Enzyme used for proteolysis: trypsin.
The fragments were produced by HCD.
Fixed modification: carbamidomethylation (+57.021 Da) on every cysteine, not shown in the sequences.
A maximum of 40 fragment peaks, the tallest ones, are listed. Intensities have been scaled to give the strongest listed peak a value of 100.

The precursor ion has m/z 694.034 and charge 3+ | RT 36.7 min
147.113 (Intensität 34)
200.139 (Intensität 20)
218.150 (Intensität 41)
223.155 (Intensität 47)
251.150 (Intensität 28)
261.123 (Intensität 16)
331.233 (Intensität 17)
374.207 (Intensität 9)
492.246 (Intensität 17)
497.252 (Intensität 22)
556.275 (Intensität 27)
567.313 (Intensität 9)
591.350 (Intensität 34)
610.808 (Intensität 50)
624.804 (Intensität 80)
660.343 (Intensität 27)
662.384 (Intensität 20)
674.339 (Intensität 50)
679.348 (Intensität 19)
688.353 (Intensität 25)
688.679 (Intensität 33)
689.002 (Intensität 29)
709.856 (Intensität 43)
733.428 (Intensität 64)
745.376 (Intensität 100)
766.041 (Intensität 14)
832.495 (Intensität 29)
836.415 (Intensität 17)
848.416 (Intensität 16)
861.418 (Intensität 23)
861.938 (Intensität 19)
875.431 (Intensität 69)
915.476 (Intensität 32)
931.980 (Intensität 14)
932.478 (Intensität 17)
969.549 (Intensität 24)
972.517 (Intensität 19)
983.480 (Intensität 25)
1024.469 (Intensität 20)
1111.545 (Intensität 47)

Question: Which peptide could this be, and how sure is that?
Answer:
  HIYREHFQHVAAPYIAK	99%

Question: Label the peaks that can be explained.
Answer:
y1 147.113
y2-H2O 200.139
y2 218.150
a2 223.155
b2 251.150
PY internal 261.123
y3 331.233
PYI internal 374.207
b7++ 492.246
b8++ 556.275
y5 591.350
b9++ 624.804
y6 662.384
b10++ 674.339
prec-NH3+++ 688.353
b11++ 709.856
y7 733.428
b12++ 745.376
y8 832.495
b6 836.415
b14++ 875.431
y15++ 915.476
b15++ 931.980
b15++ M+1 932.478
y9 969.549
b7 983.480
b8 1111.545

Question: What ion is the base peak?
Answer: m/z: 745.376 | Ion: b12++ | Description: the first 12 residues (HIYREHFQHVAA), charge 2+

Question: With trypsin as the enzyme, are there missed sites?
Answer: Yes, 1; the enzyme did not cut after R4.

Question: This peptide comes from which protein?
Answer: Activity-dependent neuroprotector homeobox protein (ADNP, Q9H2P0), residues 183 to 199.